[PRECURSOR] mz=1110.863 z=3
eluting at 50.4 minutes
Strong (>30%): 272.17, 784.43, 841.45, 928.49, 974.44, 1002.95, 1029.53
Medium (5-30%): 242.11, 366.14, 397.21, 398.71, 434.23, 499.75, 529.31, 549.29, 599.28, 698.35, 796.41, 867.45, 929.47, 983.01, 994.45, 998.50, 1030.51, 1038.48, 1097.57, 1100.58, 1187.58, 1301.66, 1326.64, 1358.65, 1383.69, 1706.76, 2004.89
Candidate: [+42.0106]-AASKPVEAAMVSAAGPGSGSGM[+15.9949]GGGSATSGPGTGSLPR
Match confidence: 90%
Also possible: none in contention
PTMs: acetylation on the N-terminus and oxidation on M22; Calculated monoisotopic mass: 3329.5616 Da; Share of listed intensity explained: 87%; Protein match: Mitochondrial import receptor subunit TOM70 (TOMM70, Q08E34); Taxon: Bos taurus; Neutral mass: 3329.567 Da; Order not fixed by the main ion series: A1-A8, S12-A13, P16-S18, G19-M22, P31-T33, G34-L36, P37-R38
Fragment annotation:
242.11: internal PGS
272.17: y(2)
397.21: internal PVEA
398.71: b(8)++
434.23: b(9)++
499.75: b(10)++
529.31: y(5)
549.29: b(11)++
599.28: internal PVEAAM
784.43: y(8)
796.41: b(8)
841.45: y(9)
867.45: b(9)
928.49: y(10)
974.44: y(23)++
994.45: y(24)-NH3++
998.50: b(10)
1002.95: y(24)++
1029.53: y(11)
1038.48: y(25)++
1097.57: b(11)
1100.58: y(12)
1187.58: y(13)
1301.66: y(15)
1358.65: y(16)
1383.69: b(15)
1706.76: y(20)
2004.89: y(24)

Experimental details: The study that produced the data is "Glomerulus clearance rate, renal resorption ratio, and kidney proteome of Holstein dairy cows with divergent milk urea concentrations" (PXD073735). The sample is from Bos taurus. The sample: strain: German Holstein; material: kidney cortex and medulla; medium: total mixed ration, 15% crude protein. The proteins underwent trypsin digestion. Source instrument: Q Exactive HF.